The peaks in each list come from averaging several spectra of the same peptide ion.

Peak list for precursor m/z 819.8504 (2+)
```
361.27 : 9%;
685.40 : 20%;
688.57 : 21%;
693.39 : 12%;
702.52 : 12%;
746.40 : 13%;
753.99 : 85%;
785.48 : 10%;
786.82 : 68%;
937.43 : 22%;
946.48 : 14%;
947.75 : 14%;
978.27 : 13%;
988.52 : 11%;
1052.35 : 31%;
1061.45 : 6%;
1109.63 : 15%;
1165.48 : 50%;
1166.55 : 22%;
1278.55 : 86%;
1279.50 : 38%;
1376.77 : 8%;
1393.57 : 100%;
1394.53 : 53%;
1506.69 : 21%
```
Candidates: {"KSSFY[+79.9663]EDDLLDIN": "moderate", "KS[+79.9663]SFYEDDLLDIN": "very weak", "KSS[+79.9663]FYEDDLLDIN": "very weak"}
The fragments leave the site open.
Protein's organism: Plasmodium falciparum
Fragment annotation (best match): 361.27 is y3 | 702.52 is y6 | 946.48 is y8 | 693.39 is b5 | 937.43 is b7 | 1052.35 is b8 | 1165.48 is b9 | 1278.55 is b10 | 1393.57 is b11 | 1506.69 is b12 | 753.99 is b12 2+ | 685.40 is y6-NH3 | 1376.77 is b11-NH3 | 1166.55 is b9 isotope | 1279.50 is b10 isotope | 1394.53 is b11 isotope

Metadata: The sample was prepared from Plasmodium falciparum. Fragmentation | CID. MS2 resolution: low (0.5 m/z tolerance).